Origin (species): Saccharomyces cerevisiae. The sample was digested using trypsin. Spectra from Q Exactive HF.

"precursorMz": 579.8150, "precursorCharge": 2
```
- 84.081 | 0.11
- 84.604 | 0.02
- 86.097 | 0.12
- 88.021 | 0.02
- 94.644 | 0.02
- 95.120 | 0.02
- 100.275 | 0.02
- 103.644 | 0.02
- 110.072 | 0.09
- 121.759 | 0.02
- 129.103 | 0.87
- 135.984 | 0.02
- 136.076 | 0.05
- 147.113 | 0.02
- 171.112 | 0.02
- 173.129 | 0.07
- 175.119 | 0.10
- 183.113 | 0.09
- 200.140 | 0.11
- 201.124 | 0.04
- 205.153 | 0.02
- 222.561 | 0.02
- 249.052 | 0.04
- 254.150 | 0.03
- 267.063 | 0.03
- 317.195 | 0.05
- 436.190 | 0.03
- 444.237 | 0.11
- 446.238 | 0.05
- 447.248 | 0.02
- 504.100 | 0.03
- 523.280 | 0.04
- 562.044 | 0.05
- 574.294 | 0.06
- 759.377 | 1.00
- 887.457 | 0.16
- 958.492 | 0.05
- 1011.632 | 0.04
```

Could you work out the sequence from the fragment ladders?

Taking the precursor at m/z 579.8150 with its charge of 2+, we get a neutral mass of 1157.615 Da.

From the C-terminus, the y series, with water plus one proton (19.018) as its origin:
y1 175.119: +156.101 = R
y3 317.195: +142.076 = perhaps A + A
y4 446.238: +129.043 = E
y5 574.294: +128.056 = Q
y7 759.377: +185.083 = maybe A + N, or G + Q; order not shown
y8 887.457: +128.080 = K
y9 958.492: +71.035 = A
How far from the last y ion to MH+? 200.13 = maybe L/I + S, or T + V; order not shown

The steps fix {200.13}AK{185.083}QE{142.076}R, where a mass stands for residues that they leave open.

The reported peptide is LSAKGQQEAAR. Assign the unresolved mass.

LS weighs 200.116, for the gap of 200.13.
GQ weighs 185.080, for the gap of 185.083.
AA weighs 142.074, for the gap of 142.076.
Its calculated mass is 1157.615 Da, and the precursor gives 1157.615.

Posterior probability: 0.99
Fragment annotation: 759.38 [y7] | 887.46 [y8] | 86.10 [imm(L/I)] | 444.24 [y8++] | 200.14 [int(AK)] | 84.08 [imm(K-NH3)] | 175.12 [y1] | 183.11 [b2-H2O] | 173.13 [a2] | 574.29 [y5] | 446.24 [y4] | 958.49 [y9] | 317.20 [y3] | 523.28 [y10++] | 201.12 [b2] | 254.15 [b3-H2O]